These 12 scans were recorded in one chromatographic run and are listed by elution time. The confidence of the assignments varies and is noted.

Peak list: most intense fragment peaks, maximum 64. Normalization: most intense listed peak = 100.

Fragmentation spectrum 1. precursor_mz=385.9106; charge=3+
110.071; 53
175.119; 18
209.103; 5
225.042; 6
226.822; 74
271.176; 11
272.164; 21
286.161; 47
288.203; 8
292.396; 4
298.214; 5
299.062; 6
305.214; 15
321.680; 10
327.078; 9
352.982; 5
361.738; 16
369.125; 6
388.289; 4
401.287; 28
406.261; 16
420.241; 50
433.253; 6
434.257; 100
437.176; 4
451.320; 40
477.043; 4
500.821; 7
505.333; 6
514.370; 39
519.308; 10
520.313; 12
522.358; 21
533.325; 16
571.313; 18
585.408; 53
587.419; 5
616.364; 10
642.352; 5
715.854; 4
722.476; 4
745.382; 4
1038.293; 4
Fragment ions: y1 +R (175.119), y2 +L (288.203), y3 +L (401.287), y4 +I (514.370), y5 +A (585.408), y6 2+ +H (361.738), b1 +(+304.21)-E (434.257), b2 +H (571.313), b2 2+ (286.161), b3 +A (642.352), b3 2+ (321.680), y2-NH3 (271.176), a1 (406.261), int HA (209.103), int AIL (298.214), immonium H (110.071), whole tag (305.214)
Interpretation: (+304.21)-EHAILLR, near certain
PTMs: a TMTpro tag on the N-terminus
Calculated monoisotopic mass: 1154.7096 Da
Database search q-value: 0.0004

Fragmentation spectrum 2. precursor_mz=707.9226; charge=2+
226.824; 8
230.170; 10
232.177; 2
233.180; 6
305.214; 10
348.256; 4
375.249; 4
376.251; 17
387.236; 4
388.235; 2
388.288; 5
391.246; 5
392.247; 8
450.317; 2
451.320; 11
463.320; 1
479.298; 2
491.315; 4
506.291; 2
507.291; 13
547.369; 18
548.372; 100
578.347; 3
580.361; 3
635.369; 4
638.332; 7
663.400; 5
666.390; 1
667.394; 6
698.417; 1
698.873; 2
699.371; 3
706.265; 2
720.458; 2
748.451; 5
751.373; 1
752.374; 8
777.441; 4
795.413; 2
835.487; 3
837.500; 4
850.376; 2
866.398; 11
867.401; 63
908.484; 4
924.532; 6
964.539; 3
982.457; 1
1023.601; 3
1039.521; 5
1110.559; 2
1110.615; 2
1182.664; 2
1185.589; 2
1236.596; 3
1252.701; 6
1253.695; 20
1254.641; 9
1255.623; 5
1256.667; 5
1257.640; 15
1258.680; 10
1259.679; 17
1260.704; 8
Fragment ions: y1 +K(+304.21) (451.320), y2 +E (580.361), y3 +S (667.394), y5 +GL (837.500), y6 +S (924.532), y7 +V (1023.601), b1 +(+304.21)-S (392.247), b2 +V (491.315), b3 +S (578.347), b4 +G (635.369), b5 +L (748.451), b6 +S (835.487), a2 (463.320), a5 (720.458), whole tag (305.214)
Interpretation: (+304.21)-SVSGLSEK(+304.21), very likely
PTMs: a TMTpro tag on the N-terminus and a TMTpro tag on K8
Calculated monoisotopic mass: 1413.8324 Da
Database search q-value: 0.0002
Further peaks fit a co-eluting peptide: (+304.21)-AMMNDPK(+304.21)/2 at m/z 707.89, with b2 (507.291), y2 (548.372), b3 (638.332), y3 (663.400), b4 (752.374), y4 (777.441), b5 (867.401), y5 (908.484), y6 (1039.521)

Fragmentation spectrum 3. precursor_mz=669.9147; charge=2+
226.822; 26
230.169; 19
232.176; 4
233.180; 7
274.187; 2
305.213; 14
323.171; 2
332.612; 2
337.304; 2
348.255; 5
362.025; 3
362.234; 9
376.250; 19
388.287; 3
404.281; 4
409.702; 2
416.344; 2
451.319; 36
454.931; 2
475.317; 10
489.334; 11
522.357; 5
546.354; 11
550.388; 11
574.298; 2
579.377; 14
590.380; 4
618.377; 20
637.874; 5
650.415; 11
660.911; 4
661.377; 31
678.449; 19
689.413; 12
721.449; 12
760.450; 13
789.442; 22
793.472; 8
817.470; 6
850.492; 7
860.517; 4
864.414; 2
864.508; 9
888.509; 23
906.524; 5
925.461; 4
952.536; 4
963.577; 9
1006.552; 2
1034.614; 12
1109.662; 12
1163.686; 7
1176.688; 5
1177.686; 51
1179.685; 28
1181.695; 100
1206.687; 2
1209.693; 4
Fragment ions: y1 +K(+304.21) (451.319), y2 +A (522.357), y3 +G (579.377), y4 +A (650.415), y5 +A (721.449), y6 +E (850.492), y7 +L (963.577), b1 +(+304.21)-A (376.250), b2 +L (489.334), b3 +E (618.377), b4 +A (689.413), b5 +A (760.450), b6 +G (817.470), b7 +A (888.509), a1 (348.255), a3 (590.380), a7 (860.517), precursor-H2O 2+ (660.911), whole tag (305.213)
Interpretation: (+304.21)-ALEAAGAK(+304.21), near certain
PTMs: a TMTpro tag on the N-terminus and a TMTpro tag on K8
Calculated monoisotopic mass: 1337.8164 Da
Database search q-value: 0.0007

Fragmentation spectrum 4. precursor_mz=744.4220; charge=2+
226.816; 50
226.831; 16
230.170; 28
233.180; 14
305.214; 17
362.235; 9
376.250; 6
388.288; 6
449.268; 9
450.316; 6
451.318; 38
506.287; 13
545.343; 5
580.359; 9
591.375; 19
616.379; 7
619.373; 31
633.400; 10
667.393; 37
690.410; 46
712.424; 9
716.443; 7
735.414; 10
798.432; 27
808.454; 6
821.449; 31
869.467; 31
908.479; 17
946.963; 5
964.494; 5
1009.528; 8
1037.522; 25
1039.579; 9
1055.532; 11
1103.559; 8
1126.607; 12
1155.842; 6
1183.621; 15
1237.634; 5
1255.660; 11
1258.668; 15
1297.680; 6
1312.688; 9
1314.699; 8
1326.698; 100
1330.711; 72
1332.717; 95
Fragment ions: y1 +K(+304.21) (451.318), y2 +E (580.359), y3 +S (667.393), y4 +M (798.432), y5 +A (869.467), y7 +GL (1039.579), y8 +S (1126.607), b1 +(+304.21)-G (362.235), b2 +S (449.268), b3 +G (506.287), b4 +L (619.373), b5 +A (690.410), b6 +M (821.449), b7 +S (908.479), b8 +E (1037.522), a4 (591.375), a8 (1009.528), precursor-H2O 2+ (735.414), whole tag (305.214)
Interpretation: (+304.21)-GSGLAMSEK(+304.21), near certain
PTMs: a TMTpro tag on the N-terminus and a TMTpro tag on K9
Calculated monoisotopic mass: 1486.8311 Da
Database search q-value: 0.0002

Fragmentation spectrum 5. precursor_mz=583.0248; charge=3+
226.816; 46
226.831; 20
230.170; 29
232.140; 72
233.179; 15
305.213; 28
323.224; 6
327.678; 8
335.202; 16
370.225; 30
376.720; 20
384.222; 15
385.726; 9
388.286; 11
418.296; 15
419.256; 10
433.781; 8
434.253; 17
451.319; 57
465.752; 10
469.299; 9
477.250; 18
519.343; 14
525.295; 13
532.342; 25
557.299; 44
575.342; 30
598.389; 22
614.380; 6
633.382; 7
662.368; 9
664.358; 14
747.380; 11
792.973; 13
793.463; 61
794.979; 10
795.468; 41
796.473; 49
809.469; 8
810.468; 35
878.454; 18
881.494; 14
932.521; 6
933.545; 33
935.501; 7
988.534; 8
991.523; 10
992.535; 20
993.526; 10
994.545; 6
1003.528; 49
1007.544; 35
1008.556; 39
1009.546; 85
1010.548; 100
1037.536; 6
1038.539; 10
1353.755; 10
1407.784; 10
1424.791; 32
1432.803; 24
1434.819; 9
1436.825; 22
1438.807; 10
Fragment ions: y1 +K(+304.21) (451.319), y2 +F (598.389), y4 +PD (810.468), y5 +A (881.494), b1 +(+304.21)-E (434.253), b2 2+ +K(+304.21) (433.781), b3 2+ +A (469.299), b5 2+ +PD (575.342), whole tag (305.213)
Interpretation: (+304.21)-EK(+304.21)APDFK(+304.21), very likely
PTMs: a TMTpro tag on the N-terminus, a TMTpro tag on K2 and a TMTpro tag on K7
Calculated monoisotopic mass: 1746.0498 Da
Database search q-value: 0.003

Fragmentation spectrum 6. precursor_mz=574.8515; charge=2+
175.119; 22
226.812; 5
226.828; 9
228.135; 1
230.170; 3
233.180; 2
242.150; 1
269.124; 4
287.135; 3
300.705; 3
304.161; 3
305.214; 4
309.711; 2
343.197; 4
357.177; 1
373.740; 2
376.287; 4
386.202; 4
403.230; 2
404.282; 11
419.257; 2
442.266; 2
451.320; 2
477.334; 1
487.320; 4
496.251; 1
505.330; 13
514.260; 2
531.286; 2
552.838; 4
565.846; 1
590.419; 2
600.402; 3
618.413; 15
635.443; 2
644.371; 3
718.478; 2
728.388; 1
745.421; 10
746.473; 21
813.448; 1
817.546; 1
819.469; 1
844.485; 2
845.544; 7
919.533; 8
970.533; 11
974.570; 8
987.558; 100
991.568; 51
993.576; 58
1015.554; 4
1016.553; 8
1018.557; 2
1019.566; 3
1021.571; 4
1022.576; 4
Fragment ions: y1 +R (175.119), y2 +E (304.161), y3 +V (403.230), y4 +Q (531.286), y5 +L (644.371), y6 +T (745.421), b1 +(+304.21)-V (404.282), b2 +T (505.330), b3 +L (618.413), b4 +Q (746.473), b5 +V (845.544), y2-NH3 (287.135), y3-NH3 (386.202), y4-NH3 (514.260), y6-NH3 (728.388), b2-H2O (487.320), b3-H2O (600.402), a1 (376.287), a2 (477.334), a3 (590.419), a4 (718.478), a5 (817.546), precursor-H2O 2+ (565.846), int TLQ (343.197), int QVE (357.177), int TLQV (442.266), whole tag (305.214)
Interpretation: (+304.21)-VTLQVER, near certain
PTMs: a TMTpro tag on the N-terminus
Calculated monoisotopic mass: 1147.6886 Da
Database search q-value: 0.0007

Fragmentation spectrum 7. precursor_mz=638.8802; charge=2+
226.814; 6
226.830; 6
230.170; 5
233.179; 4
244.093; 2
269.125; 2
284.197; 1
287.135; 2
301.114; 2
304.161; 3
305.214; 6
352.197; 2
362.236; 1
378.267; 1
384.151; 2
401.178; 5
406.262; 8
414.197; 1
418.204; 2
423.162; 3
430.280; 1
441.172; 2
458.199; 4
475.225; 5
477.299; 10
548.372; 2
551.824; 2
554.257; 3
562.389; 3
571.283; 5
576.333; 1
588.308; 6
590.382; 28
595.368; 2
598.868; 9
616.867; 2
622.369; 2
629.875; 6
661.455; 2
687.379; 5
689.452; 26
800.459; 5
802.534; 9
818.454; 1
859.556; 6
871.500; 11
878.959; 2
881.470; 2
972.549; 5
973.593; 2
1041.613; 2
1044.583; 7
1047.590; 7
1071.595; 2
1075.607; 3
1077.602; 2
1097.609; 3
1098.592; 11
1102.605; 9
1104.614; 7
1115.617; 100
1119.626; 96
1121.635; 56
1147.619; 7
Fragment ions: y2 +ER (304.161), y3 +N (418.204), y4 +G (475.225), y5 +L (588.308), y6 +V (687.379), y7 +L (800.459), y8 +A (871.500), b1 +(+304.21)-T (406.262), b2 +A (477.299), b3 +L (590.382), b4 +V (689.452), b5 +L (802.534), b6 +G (859.556), b7 +N (973.593), y2-NH3 (287.135), y3-NH3 (401.178), y4-NH3 (458.199), y5-NH3 (571.283), a1 (378.267), a3 (562.389), a4 (661.455), precursor-H2O 2+ (629.875), int ALV (284.197), int GNE (301.114), int LGNE (414.197), whole tag (305.214)
Interpretation: (+304.21)-TALVLGNER, near certain
PTMs: a TMTpro tag on the N-terminus
Calculated monoisotopic mass: 1275.7471 Da
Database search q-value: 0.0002

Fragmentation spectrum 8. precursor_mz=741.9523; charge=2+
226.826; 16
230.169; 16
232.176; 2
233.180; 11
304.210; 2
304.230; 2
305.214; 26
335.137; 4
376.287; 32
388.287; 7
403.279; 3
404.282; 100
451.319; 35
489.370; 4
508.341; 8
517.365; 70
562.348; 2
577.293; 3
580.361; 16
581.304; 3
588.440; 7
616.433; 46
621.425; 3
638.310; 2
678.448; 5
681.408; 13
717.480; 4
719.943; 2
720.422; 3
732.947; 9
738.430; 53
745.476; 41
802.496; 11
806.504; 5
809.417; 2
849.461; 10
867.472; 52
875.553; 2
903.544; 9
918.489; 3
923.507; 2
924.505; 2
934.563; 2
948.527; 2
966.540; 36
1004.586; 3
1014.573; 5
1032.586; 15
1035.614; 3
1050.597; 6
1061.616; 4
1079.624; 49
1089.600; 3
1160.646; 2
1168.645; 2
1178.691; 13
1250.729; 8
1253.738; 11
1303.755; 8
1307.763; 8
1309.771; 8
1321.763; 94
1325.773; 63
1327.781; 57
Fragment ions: y1 +K(+304.21) (451.319), y2 +E (580.361), y3 +T (681.408), y4 +G (738.430), y5 +E (867.472), y6 +V (966.540), y7 +L (1079.624), b1 +(+304.21)-V (404.282), b2 +L (517.365), b3 +V (616.433), b4 +E (745.476), b5 +G (802.496), b6 +T (903.544), b7 +E (1032.586), y2-H2O (562.348), y4-H2O (720.422), y5-H2O (849.461), y6-H2O (948.527), y7-H2O (1061.616), b7-H2O (1014.573), a1 (376.287), a2 (489.370), a3 (588.440), a4 (717.480), a6 (875.553), a7 (1004.586), precursor-H2O 2+ (732.947), whole tag (305.214)
Interpretation: (+304.21)-VLVEGTEK(+304.21), near certain
PTMs: a TMTpro tag on the N-terminus and a TMTpro tag on K8
Calculated monoisotopic mass: 1481.8950 Da
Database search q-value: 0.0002

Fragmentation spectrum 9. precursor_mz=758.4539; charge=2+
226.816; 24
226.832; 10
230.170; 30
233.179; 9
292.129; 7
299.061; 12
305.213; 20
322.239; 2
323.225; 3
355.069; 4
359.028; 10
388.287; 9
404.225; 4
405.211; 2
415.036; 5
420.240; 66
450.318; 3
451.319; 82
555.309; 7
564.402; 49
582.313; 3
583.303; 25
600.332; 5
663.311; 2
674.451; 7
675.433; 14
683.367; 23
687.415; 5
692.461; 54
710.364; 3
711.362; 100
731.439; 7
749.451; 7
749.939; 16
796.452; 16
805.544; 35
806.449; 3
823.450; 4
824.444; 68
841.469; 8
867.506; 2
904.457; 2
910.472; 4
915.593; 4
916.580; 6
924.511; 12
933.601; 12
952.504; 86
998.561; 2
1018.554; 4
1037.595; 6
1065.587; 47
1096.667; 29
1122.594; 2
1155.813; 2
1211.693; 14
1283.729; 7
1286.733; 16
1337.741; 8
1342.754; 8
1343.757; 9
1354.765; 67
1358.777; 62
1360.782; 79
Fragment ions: y1 +K(+304.21) (451.319), y2 +I (564.402), y3 +Q (692.461), y4 +I (805.544), y5 +Q (933.601), y6 +Y (1096.667), b1 +(+304.21)-D (420.240), b2 +Y (583.303), b3 +Q (711.362), b4 +I (824.444), b5 +Q (952.504), b6 +I (1065.587), y3-H2O (674.451), y3-NH3 (675.433), y5-NH3 (916.580), a2 (555.309), a3 (683.367), a4 (796.452), a5 (924.511), a6 (1037.595), precursor-H2O 2+ (749.451), precursor-NH3 2+ (749.939), int YQ (292.129), int YQI (405.211), whole tag (305.213)
Interpretation: (+304.21)-DYQIQIK(+304.21), near certain
PTMs: a TMTpro tag on the N-terminus and a TMTpro tag on K7
Calculated monoisotopic mass: 1514.8954 Da
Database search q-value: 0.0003

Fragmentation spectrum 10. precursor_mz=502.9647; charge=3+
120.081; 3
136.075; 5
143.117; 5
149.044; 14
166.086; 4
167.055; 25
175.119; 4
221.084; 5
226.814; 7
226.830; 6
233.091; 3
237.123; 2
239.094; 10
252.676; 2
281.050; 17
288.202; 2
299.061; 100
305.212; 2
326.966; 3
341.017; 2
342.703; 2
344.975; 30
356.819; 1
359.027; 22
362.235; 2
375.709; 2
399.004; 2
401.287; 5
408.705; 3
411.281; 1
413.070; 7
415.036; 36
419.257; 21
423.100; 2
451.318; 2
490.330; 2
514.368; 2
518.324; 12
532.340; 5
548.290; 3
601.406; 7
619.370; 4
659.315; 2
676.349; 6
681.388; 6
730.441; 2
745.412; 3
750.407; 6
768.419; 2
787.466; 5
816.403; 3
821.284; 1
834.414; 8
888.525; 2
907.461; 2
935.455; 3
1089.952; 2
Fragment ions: y1 +R (175.119), y2 +L (288.202), y3 +L (401.287), y4 +I (514.368), y5 +S (601.406), y6 +E (730.441), y7 +G (787.466), b1 +(+304.21)-G (362.235), b2 +G (419.257), b3 +I (532.340), b4 +S (619.370), whole tag (305.212)
Interpretation: (+304.21)-GGISTGESILLR, very likely
PTMs: a TMTpro tag on the N-terminus
Calculated monoisotopic mass: 1505.8738 Da
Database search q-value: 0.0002

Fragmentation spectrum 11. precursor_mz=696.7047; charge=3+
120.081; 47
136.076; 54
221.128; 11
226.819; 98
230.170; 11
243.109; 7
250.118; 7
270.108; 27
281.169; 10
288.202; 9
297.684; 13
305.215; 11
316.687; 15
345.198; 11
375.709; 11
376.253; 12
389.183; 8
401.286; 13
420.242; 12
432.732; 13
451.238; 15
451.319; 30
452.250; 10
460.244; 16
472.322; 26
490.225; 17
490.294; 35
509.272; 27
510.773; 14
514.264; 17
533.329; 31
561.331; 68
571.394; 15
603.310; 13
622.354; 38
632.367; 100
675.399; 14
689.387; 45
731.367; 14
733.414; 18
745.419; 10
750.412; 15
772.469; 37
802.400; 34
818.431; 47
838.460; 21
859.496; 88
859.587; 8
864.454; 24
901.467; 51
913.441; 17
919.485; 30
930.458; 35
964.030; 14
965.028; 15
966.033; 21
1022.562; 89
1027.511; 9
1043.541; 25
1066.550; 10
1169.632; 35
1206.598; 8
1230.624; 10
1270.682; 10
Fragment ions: y2 +IR (288.202), y3 +L (401.286), y4 +A (472.322), y5 +V (571.394), y7 +SN (772.469), y8 +S (859.496), y9 +Y (1022.562), y10 +F (1169.632), y11 +T (1270.682), b1 +(+304.21)-A (376.253), b2 +N (490.294), b3 +A (561.331), b4 +A (632.367), b5 +G (689.387), b6 +E (818.431), b7 +T (919.485), b8 +F (1066.550), b7-H2O (901.467), a3 (533.329), immonium F (120.081), immonium Y (136.076), whole tag (305.215)
Interpretation: (+304.21)-ANAAGETFYSSNVALIR, near certain
PTMs: a TMTpro tag on the N-terminus
Calculated monoisotopic mass: 2087.0972 Da
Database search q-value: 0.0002

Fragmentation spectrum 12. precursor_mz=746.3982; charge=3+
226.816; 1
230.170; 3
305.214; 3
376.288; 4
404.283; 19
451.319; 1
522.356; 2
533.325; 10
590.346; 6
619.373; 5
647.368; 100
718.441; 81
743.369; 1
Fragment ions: y1 +K(+304.21) (451.319), y2 +A (522.356), b4 (743.369), whole tag (305.214)
Interpretation: (+304.21)-YGSMIAAM(+15.99)GVEDAVAK(+304.21), toss-up; else (+304.21)-YGSMLAAM(+15.99)GVEDAVAK(+304.21), long shot
I/L variants: identical fragment masses.

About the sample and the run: The sample was prepared from Bdellovibrio bacteriovorus HD100. Recorded for this sample: strain: HD100 and K-12 MG1655; material: cell pellet; genotype: wild type; medium: Ca/HEPES buffer. Proteins were subjected to digestion with trypsin. Note that the instrument was Orbitrap Fusion Lumos.